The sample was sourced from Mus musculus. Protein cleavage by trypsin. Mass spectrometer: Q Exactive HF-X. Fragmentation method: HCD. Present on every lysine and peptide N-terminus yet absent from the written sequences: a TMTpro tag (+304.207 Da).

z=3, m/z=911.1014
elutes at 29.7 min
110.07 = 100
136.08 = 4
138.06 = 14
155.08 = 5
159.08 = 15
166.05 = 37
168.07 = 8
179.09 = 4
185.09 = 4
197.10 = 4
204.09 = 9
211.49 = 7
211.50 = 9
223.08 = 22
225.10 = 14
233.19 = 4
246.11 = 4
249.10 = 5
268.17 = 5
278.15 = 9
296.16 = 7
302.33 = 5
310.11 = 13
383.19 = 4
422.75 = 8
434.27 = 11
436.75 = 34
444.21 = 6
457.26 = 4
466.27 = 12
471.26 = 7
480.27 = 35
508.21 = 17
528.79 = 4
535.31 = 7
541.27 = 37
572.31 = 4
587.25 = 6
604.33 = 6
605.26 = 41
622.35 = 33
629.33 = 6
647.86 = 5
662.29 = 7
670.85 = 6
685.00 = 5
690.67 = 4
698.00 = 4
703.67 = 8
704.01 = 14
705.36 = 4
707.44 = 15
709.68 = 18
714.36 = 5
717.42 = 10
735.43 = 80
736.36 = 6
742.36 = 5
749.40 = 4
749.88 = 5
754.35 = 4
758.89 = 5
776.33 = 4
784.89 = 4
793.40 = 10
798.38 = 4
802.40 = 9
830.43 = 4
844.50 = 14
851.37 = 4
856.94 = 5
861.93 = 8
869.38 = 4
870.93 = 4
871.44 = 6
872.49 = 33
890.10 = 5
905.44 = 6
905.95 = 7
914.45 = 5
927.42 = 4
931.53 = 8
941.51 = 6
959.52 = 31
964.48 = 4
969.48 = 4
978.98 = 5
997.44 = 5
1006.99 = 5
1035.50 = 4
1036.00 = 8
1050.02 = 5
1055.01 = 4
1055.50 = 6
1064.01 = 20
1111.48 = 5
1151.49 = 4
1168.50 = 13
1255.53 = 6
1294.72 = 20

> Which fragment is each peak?
y1 166.05; y2 223.08; y3 310.11; y5 508.21; y6 605.26; y7 662.29; y9 776.33; b1 434.27; b2 535.31; b3 622.35; b4 735.43; b5 872.49; b5(2+) 436.75; b6 959.52; b6(2+) 480.27; b7(2+) 528.79; b8(2+) 572.31; b9(2+) 629.33; b12(2+) 758.89; b13(2+) 802.40; b14(2+) 870.93; b15(2+) 914.45; b17(2+) 1006.99; b18(2+) 1035.50; b19(2+) 1064.01; y2-CH4SO 159.08; y3-CH4SO 246.11; y5-CH4SO 444.21; y6-CH4SO 541.27; y6-H2O 587.25; y11-CH4SO 927.42; b3-H2O 604.33; b4-H2O 717.42; b6-H2O 941.51; b6-H2O(2+) 471.26; b10-H2O(2+) 670.85; b11-H2O(2+) 714.36; b12-H2O(2+) 749.88; b13-H2O(2+) 793.40; b14-H2O(2+) 861.93; b15-H2O(2+) 905.44; b15-NH3(2+) 905.95; b16-H2O(2+) 969.48; b19-H2O(2+) 1055.01; b19-NH3(2+) 1055.50; a4 707.44; a5 844.50; a6 931.53; int. GP 155.08; int. SP 185.09; int. HS-CO 197.10; int. HS 225.10; int. PPT-H2O 278.15; int. PPT 296.16; int. PPTS 383.19; imm. H 110.07; b14(2+) M+1 871.44; b18(2+) M+1 1036.00

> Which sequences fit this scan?
ETSLHSPSNTSASHSQGGGPPTSGM(+15.99), probability 99%

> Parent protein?
Synaptophysin-like protein 1 (Sypl1, O09117), residues 237 to 261.

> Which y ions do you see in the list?
y1, y2, y3, y5, y6, y7 and y9.

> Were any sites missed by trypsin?
The peptide contains none.